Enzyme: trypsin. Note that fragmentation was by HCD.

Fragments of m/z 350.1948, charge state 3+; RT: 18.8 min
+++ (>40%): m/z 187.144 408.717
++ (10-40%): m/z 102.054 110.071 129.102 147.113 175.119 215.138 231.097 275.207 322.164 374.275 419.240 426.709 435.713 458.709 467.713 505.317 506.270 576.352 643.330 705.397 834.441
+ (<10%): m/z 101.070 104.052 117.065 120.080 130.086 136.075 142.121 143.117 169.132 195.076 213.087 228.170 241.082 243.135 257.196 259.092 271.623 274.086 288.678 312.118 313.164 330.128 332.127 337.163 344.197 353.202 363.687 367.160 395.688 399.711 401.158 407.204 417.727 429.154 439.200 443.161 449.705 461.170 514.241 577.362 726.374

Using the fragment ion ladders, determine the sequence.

Neutral mass 1047.563 Da (precursor m/z 350.1948, 3+).

With water plus a proton (19.018) as the starting point, the y ladder from the C-terminus reads:
y1 147.113: +128.095 = K
y2 275.207: +128.094 = K
y3 374.275: +99.068 = V
y4 505.317: +131.042 = M
y5 576.352: +71.035 = A
y6 705.397: +129.045 = E
y7 834.441: +129.044 = E
The gap from the last y ion to the whole peptide (MH+) is 214.13, which corresponds to perhaps L/I + T (order unknown)

Reading, N- to C-terminus: [214.13]EEAMVKK (unresolved stretches are given as masses).

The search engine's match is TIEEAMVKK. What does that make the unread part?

TI accounts for the 214.13 gap (calc. 214.132).
Its calculated mass is 1047.563 Da, and the precursor gives 1047.563.

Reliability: 99%
Peak identities: 187.144 = a2+, 408.717 = y7-H2O++, 129.102 = y1-H2O+, 275.207 = y2+, 576.352 = y5+, 231.097 = internal EE-CO, 374.275 = y3+, 705.397 = y6+, 215.138 = b2+, 147.113 = y1+, 505.317 = y4+, 834.441 = y7+, 102.054 = imm. E, 312.118 = internal EEA-H2O, 259.092 = internal EE, 241.082 = internal EE-H2O, 243.135 = internal IE, 417.727 = y7++, 228.170 = internal VK, 130.086 = y1-NH3+, 104.052 = imm. M, 288.678 = y5++, 330.128 = internal EEA, 257.196 = y2-H2O+, 353.202 = y6++, 461.170 = internal EEAM, 332.127 = internal EAM